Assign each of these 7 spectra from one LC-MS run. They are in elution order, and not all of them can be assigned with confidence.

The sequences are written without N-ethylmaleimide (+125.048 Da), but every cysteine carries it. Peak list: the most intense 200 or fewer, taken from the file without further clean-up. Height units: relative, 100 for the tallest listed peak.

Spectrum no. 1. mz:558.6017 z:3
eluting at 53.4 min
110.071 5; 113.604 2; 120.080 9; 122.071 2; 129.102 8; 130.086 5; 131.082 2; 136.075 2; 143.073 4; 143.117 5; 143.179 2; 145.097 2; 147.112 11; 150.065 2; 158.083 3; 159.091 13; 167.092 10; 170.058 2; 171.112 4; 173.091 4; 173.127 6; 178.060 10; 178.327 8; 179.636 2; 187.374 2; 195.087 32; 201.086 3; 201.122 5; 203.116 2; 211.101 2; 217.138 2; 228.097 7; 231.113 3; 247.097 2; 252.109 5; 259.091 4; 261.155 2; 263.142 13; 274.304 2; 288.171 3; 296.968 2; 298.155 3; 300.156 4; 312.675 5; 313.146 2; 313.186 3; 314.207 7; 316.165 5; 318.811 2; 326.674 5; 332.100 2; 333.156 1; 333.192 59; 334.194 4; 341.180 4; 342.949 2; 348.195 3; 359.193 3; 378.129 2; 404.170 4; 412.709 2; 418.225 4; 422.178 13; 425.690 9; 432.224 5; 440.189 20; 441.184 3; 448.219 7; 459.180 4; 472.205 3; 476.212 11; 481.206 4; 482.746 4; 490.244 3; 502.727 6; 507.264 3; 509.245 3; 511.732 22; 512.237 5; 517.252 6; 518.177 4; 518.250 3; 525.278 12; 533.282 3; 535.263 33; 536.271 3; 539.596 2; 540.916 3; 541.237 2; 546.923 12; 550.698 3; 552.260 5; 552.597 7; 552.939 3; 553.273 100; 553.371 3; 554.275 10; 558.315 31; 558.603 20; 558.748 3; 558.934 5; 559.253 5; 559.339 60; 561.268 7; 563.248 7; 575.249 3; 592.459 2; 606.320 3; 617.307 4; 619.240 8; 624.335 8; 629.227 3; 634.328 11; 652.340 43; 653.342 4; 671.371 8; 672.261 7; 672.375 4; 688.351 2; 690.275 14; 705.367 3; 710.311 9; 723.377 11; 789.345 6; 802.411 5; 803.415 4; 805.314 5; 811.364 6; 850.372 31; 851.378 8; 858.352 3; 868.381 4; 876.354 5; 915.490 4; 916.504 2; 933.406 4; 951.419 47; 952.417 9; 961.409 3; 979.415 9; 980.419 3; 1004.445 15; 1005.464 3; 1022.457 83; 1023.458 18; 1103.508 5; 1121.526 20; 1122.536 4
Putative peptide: no confident match

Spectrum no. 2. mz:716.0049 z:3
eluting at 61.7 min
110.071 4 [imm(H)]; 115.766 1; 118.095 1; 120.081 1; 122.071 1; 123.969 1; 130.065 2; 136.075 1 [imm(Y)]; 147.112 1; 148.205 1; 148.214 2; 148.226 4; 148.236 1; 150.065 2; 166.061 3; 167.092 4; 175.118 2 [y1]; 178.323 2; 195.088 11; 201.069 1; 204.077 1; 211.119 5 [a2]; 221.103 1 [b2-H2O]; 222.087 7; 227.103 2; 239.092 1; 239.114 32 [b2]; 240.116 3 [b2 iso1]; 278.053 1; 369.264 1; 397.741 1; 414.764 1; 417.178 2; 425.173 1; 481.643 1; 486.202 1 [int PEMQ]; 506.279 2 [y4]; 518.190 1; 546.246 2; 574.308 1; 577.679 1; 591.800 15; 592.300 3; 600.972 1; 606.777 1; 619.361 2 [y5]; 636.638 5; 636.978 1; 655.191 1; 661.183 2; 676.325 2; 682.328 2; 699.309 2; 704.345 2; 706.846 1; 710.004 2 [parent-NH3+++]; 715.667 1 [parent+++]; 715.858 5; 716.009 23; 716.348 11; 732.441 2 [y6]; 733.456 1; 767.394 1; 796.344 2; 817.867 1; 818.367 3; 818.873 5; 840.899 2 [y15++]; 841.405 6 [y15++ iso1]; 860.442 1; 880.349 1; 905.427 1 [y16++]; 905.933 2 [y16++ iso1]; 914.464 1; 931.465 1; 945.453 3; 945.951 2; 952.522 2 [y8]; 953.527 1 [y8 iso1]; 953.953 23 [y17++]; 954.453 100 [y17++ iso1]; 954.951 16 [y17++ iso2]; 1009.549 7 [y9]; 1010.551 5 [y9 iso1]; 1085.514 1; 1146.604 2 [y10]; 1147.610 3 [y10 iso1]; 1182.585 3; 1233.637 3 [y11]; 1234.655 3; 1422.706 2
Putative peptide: THPEMQGMSHGGYILSMIR at M+1 - very strong, 99%
Mods: none | Elemental formula: C91H145N27O27S3 | Theoretical neutral mass: 2143.9965 Da | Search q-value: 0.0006 | Order not fixed by the main ion series: T1-H2, M5-M8, G12-Y13, S16-I18

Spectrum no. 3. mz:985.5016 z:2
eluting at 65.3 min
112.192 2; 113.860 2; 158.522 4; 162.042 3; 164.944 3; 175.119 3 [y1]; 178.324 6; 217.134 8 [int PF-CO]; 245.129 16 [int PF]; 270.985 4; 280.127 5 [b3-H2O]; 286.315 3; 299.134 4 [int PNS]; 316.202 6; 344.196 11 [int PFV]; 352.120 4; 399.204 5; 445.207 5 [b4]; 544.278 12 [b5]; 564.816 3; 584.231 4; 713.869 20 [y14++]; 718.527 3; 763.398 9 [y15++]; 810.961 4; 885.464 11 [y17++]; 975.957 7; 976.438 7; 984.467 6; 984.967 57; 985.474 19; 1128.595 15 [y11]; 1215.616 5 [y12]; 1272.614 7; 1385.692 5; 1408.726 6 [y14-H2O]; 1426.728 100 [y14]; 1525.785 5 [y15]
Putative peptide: EAPFVPNSPQSGDALTAIR - strong, 90%
Mods: none | Elemental formula: C86H136N24O29 | Theoretical neutral mass: 1968.9905 Da | Mass error: -0.9 ppm | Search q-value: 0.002 | Order not fixed by the main ion series: E1-A2, P3-F4, P6-N7, P9-I18

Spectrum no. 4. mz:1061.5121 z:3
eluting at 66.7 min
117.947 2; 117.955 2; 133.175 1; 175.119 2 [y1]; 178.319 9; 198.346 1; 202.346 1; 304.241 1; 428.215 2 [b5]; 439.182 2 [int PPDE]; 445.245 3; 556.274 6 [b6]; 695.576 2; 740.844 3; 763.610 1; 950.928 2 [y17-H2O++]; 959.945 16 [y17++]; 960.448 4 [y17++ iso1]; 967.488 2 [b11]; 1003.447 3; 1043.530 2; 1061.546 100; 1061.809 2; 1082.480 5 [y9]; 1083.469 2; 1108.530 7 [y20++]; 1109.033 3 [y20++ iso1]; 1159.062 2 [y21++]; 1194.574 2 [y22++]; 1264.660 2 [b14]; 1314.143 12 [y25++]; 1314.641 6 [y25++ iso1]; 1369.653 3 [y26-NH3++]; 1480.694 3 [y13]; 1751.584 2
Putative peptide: PSTAAQPAAATPLSPPDEPSLTPGHSPMWDR - strong, 90%
Mods: none | Elemental formula: C139H212N38O46S | Theoretical neutral mass: 3181.5139 Da | Mass error: +0.2 ppm | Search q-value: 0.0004 | Order not fixed by the main ion series: P1-A5, P7-A9, P12-S14, P15-E18, P19-T22, P23-D30

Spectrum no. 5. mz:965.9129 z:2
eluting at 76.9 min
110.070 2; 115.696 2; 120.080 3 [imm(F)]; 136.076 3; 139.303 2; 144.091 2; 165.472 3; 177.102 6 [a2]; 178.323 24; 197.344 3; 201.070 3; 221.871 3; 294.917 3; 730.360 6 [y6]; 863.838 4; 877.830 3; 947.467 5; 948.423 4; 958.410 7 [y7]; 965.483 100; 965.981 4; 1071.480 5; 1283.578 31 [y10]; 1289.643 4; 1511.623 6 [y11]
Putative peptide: GFTNCPDICPEELDK - strong, 90%
Mods: only the fixed ones | Elemental formula: C83H123N19O30S2 | Theoretical neutral mass: 1929.8125 Da | Mass error: -0.6 ppm | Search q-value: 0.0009 | Order not fixed by the main ion series: G1-N4, P6-I8, P10-K15

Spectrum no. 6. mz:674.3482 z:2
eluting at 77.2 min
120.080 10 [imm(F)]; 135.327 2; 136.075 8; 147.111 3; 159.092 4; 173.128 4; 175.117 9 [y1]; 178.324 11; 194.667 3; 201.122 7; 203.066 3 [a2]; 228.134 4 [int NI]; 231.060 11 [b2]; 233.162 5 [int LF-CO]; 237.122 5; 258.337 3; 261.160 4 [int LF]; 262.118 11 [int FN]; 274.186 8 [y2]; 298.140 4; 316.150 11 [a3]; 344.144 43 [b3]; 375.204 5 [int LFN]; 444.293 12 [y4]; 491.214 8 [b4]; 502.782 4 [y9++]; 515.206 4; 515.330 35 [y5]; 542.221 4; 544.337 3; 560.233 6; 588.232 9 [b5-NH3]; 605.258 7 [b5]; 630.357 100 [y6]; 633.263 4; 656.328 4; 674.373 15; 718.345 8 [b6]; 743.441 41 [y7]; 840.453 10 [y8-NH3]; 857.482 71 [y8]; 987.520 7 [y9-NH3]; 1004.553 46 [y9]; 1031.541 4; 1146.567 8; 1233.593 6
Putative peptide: DDLFNIN[+0.9840]AGIVR - very strong, 99%
Mods: deamidation on N7 | Elemental formula: C59H94N16O20 | Theoretical neutral mass: 1346.6830 Da | Mass error: -0.9 ppm | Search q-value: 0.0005 | Order not fixed by the main ion series: G9-I10

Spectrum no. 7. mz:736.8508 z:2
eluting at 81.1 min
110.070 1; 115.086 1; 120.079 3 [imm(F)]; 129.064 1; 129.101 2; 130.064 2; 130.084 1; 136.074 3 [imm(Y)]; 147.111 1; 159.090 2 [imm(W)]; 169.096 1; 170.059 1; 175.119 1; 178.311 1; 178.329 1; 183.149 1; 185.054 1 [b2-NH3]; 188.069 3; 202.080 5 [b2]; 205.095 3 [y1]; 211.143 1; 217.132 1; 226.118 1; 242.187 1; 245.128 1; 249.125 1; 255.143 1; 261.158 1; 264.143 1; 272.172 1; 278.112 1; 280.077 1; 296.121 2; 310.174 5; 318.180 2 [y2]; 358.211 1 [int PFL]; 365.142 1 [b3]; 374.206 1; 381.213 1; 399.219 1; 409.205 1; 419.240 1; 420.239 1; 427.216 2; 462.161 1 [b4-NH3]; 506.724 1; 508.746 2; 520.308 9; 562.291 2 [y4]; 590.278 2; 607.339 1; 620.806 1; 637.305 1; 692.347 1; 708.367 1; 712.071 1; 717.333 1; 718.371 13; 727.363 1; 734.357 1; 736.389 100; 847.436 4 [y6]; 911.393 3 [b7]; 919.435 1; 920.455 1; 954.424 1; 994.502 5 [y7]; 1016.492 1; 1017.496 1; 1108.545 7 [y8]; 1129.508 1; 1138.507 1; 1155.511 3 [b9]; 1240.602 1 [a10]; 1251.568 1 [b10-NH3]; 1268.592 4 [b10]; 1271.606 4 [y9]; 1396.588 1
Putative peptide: SNYNFERPFLW - very strong, 99%
Mods: none | Elemental formula: C71H93N17O18 | Theoretical neutral mass: 1471.6884 Da | Mass error: -1.0 ppm | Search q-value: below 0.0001 | Order not fixed by the main ion series: S1-N2, E6-R7, P8-F9

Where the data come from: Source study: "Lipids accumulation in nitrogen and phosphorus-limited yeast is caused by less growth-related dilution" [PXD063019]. The study's record names Yarrowia lipolytica and Rhodotorula toruloides. Sample conditions: strain: IFO0880; material: cells; method: label-free data-dependent acquisition, Orbitrap Fusion Lumos. The digestion used trypsin. Fragmentation was done with HCD.